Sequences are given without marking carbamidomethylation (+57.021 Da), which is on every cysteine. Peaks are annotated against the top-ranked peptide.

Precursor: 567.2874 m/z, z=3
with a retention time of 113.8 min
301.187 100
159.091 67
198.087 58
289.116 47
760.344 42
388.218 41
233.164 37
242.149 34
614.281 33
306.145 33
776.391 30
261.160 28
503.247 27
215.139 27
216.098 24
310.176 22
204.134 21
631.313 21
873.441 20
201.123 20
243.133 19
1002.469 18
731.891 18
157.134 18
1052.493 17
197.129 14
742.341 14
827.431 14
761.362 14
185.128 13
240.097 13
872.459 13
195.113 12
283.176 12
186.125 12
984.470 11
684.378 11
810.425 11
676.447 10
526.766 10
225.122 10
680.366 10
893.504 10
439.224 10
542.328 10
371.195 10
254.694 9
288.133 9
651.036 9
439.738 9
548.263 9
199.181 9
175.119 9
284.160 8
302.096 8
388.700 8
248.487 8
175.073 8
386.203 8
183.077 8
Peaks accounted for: 157.134 [int(AL-CO)], 185.128 [int(AL)], 186.125 [y(2)-H2O], 198.087 [b(3)-H2O], 204.134 [y(2)], 215.139 [int(EL-CO)], 216.098 [b(3)], 225.122 [int(EL-H2O)], 242.149 [int(LQ)], 243.133 [int(EL)], 283.176 [y(3)-H2O], 284.160 [y(3)-NH3], 301.187 [y(3)], 371.195 [y(4)-NH3], 386.203 [b(5)], 388.218 [y(4)], 439.224 [b(6)-H2O], 503.247 [y(5)], 614.281 [y(6)-NH3], 631.313 [y(6)], 680.366 [b(8)-H2O], 742.341 [y(7)-H2O], 760.344 [y(7)], 827.431 [b(9)], 873.441 [y(8)], 984.470 [y(9)-H2O], 1002.469 [y(9)]
Candidate sequences:
#1 GSALGALQELEQN(+0.98)SPGK (confident)
Precursor error: -1.2 ppm
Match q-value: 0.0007
Protein: Elongation factor Tu (tufA, O66429)
Residues: 177-193
Species: Aquifex aeolicus
Precursor neutral mass: 1698.840 Da
Residues the ladder does not order: G1-A3, L4-G5, A6-Q8, G16-K17

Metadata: organism=Aquifex aeolicus. The peptides result from digestion with trypsin. Peptides were fragmented with HCD and the spectra were recorded on Q Exactive.